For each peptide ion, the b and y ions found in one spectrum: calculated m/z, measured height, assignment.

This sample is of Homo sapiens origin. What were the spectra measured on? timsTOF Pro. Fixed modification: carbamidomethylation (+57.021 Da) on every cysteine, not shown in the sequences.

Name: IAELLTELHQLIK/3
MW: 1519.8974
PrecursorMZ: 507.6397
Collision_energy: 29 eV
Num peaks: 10
314.171 657 b3
491.290 647 y8²⁺
501.340 768 y4
604.374 592 y10²⁺
638.398 999 y5
641.387 823 b6
668.895 694 y11²⁺
704.414 712 y12²⁺
751.482 712 y6
981.573 546 y8

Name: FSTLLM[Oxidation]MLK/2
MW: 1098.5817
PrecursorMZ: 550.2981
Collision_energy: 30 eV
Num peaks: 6
391.237 833 y3
538.273 999 y4
651.357 433 y5
764.441 977 y6
865.489 488 y7
952.521 300 y8

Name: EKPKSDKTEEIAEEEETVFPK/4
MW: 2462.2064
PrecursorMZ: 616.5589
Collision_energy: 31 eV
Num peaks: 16
244.166 751 y2
391.234 999 y3
490.302 124 y4
591.350 409 y5
643.335 259 b11²⁺
678.854 404 b12²⁺
685.352 280 b6
720.393 543 y6
743.375 445 b13²⁺
807.896 383 b14²⁺
849.435 259 y7
872.418 383 b15²⁺
936.939 461 b16²⁺
947.452 362 y16²⁺
978.478 280 y8
1043.537 331 b9

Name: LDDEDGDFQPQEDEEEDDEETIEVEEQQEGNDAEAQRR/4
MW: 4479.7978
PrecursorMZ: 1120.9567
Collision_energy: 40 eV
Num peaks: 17
344.145 230 b3
365.701 999 y6²⁺
473.188 867 b4
645.236 900 b6
701.327 714 y12²⁺
730.395 702 y6
760.263 373 b7
907.332 593 b8
944.425 505 y16²⁺
1035.390 911 b9
1051.491 955 y18²⁺
1116.012 494 y19²⁺
1180.533 680 y20²⁺
1295.560 549 y22²⁺
1424.603 571 y24²⁺
1546.638 779 y26²⁺
1611.159 746 y27²⁺

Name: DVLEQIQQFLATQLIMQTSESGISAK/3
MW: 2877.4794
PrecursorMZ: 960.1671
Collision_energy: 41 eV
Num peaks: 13
328.187 461 b3
457.229 999 b4
475.287 527 y5
562.320 746 y6
585.288 790 b5
698.372 637 b6
778.394 439 y8
879.442 549 y9
954.489 549 b8
1007.500 340 y10
1101.557 516 b9
1138.541 900 y11
1214.642 670 b10

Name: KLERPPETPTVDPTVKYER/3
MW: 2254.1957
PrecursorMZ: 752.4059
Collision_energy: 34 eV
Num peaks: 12
446.748 568 y7²⁺
467.225 643 y3
504.261 522 y8²⁺
553.796 900 y9²⁺
595.320 371 y4
682.364 83 b12²⁺
694.388 280 y5
703.370 560 y12²⁺
892.489 212 y7
894.996 416 b16²⁺
951.526 999 b8
976.528 492 b17²⁺

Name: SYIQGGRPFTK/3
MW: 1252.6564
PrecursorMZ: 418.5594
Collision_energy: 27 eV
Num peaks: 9
381.716 599 y7²⁺
395.229 351 y3
445.746 999 y8²⁺
492.282 276 y4
502.288 806 y9²⁺
705.404 572 y6
762.389 220 b7
762.426 634 y7
890.484 799 y8